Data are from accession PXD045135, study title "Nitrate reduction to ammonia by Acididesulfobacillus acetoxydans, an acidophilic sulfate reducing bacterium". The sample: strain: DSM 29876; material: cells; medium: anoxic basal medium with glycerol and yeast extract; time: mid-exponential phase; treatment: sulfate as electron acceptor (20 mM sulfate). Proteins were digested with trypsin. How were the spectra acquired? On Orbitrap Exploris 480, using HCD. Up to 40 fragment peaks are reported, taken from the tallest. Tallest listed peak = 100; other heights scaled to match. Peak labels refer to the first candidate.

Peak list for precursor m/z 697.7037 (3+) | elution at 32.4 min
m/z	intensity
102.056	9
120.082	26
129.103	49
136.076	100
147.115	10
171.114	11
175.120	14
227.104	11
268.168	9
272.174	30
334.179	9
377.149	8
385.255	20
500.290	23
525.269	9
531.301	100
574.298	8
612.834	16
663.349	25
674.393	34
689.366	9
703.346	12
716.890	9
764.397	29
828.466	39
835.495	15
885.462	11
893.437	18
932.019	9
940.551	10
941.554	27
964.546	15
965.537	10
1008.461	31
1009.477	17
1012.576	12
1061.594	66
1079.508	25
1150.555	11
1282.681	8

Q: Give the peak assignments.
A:
175.12,y1
272.17,y2
385.26,y3
500.29,y4
663.35,y5
764.40,y6
893.44,y7
1008.46,y8
1079.51,y9
1150.56,y10
674.39,b6
828.47,b8
941.55,b9
1012.58,b10
268.17,internal LPG
525.27,internal PGLAAD
102.06,Imm-E
120.08,Imm-F
136.08,Imm-Y

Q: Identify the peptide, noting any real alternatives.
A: {"KVEGFLPGLAADETYDIPR": "very high"}
Further peaks fit a co-eluting peptide: LGYPEEYALLVK (2+), giving y1 147.12, b2 171.11, b3 334.18, y7 835.50, y8 964.55, y9 1061.59